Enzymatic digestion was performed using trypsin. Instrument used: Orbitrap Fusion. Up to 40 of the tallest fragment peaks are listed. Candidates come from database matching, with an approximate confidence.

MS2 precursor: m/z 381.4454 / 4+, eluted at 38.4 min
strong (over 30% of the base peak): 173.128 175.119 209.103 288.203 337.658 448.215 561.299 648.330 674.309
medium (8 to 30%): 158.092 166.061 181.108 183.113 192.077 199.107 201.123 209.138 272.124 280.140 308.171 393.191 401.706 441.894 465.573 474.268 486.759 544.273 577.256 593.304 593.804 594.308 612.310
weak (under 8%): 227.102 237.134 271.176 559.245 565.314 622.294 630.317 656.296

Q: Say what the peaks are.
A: y1-NH3 at 158.092, y1 at 175.119, internal VDG at 272.124, internal AAH at 280.140, internal AHV at 308.171, y6++ at 337.658, y7-NH3++ at 393.191, y7++ at 401.706, y12+++ at 441.894, y4 at 448.215, y13+++ at 465.573, y9++ at 486.759, y10++ at 544.273, y5-H2O at 559.245, y5 at 577.256, y11++ at 593.804, y11++ M+1 at 594.308, y6-H2O at 656.296, y6 at 674.309

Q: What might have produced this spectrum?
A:
- GAAHVDGLKPEGTDR [0.99]

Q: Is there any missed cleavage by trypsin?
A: No, none.